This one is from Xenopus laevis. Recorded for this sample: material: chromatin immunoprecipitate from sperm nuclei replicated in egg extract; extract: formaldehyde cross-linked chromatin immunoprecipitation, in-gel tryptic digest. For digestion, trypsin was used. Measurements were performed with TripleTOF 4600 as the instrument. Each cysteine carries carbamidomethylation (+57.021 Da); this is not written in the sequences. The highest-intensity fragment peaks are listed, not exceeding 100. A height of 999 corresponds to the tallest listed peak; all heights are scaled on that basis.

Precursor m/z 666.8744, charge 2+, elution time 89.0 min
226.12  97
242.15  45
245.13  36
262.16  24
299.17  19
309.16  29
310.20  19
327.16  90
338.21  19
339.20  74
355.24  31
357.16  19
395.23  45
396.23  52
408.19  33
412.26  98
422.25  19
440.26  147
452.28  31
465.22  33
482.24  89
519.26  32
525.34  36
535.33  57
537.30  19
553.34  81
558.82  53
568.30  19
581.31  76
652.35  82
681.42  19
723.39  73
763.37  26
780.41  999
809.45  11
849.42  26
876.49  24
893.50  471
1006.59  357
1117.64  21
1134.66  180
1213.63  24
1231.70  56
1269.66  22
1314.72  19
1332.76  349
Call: TPQLIGAAVGYSR
Conf.: high
Mods: none; Intensity explained: 72%; Precursor neutral mass: 1331.734 Da
Assignments: 780.41 -> y8, 893.50 -> y9, 1006.59 -> y10, 1134.66 -> y11, 440.26 -> b4, 482.24 -> y4, 652.35 -> y6, 553.34 -> b5, 581.31 -> y5, 339.20 -> internal PQL, 723.39 -> y7, 535.33 -> b5-18, 1231.70 -> y12, 558.82 -> y11-18(2+), 245.13 -> y2-17, 408.19 -> y3-17, 465.22 -> y4-17, 355.24 -> internal QLI, 309.16 -> b3-18, 262.16 -> y2, 299.17 -> a3, 422.25 -> b4-18